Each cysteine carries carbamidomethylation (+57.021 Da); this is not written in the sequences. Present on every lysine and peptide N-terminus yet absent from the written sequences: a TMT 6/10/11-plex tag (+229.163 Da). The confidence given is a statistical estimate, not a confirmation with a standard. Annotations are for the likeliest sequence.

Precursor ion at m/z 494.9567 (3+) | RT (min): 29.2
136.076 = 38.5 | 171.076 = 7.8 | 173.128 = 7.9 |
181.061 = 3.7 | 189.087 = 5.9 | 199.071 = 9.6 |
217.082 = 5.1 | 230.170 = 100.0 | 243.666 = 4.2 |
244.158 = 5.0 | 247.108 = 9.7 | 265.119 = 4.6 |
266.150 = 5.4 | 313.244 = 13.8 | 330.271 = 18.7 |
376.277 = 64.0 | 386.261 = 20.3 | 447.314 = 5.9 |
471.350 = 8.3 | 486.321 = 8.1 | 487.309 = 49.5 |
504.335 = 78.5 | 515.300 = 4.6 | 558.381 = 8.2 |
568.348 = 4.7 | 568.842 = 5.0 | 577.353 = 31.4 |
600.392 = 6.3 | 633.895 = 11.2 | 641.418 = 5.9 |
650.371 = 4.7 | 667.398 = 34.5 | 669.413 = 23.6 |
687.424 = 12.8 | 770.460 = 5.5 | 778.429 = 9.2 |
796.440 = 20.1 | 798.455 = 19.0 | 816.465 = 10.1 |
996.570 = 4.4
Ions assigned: 376.277 [y1 +K]; 796.440 [y5]; 487.309 [b3 +VAS]; 600.392 [b4 +I]; 687.424 [b5 +S]; 778.429 [y5-H2O]; 669.413 [b5-H2O]; 230.170 [intact tag]
What it could be:
  VASISFDASK (0.90)
Modifications: only the fixed ones; Theoretical neutral mass: 1481.8495 Da; Bond coverage: 4 of 9; Organism: Homo sapiens; Neutral mass: 1481.848 Da

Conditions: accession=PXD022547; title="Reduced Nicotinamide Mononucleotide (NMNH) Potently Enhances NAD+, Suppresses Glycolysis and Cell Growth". Organism of origin: Homo sapiens. Conditions of this sample: material: cultured cells. The digestion used trypsin. For these measurements the instrument was Orbitrap Fusion Lumos and fragmentation was done by HCD.